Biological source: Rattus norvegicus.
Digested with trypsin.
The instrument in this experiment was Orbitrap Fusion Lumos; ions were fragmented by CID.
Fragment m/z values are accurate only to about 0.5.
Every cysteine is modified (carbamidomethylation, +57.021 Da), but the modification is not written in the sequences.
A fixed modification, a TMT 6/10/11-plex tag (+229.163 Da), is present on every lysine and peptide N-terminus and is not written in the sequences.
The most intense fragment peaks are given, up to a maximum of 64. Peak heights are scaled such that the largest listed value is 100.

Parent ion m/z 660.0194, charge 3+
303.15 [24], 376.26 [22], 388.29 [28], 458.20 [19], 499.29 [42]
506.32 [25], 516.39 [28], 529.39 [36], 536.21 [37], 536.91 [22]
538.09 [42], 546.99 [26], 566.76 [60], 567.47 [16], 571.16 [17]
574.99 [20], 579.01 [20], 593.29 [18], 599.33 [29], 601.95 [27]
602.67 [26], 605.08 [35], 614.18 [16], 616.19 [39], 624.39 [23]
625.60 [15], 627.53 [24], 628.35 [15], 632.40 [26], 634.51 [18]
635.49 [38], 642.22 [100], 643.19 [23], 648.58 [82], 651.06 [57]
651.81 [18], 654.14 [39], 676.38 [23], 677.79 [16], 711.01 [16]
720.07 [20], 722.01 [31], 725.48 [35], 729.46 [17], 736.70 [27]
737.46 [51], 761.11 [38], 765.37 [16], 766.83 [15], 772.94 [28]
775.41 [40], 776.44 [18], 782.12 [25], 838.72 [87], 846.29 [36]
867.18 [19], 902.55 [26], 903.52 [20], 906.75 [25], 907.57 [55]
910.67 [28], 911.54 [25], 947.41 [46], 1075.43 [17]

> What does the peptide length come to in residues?
It has 15 residues.

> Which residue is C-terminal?
Phenylalanine (F)

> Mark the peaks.
303.15 [y2+], 529.39 [y4+], 616.19 [y5+], 846.29 [y7+], 947.41 [y8+], 1075.43 [y9+], 538.09 [y9++], 499.29 [b3+], 775.41 [b5+], 516.39 [b7++], 566.76 [b8++], 624.39 [b9++], 725.48 [b11++], 782.12 [b12++], 838.72 [b13++], 772.94 [b12-H2O++], 654.14 [prec-H2O+++], 776.44 [b5+ isotope]

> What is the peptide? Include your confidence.
- GLVYIQQTDDSLIHF [99%]

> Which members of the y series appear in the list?
y2, y4, y5, y7, y8 and y9.

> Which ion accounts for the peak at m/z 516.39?
The signal at m/z 516.39 is annotated b7++: the first 7 residues (GLVYIQQ), charge 2+.

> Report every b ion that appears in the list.
b3, b5, b7, b8, b9, b11, b12 and b13.

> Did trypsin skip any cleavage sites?
None.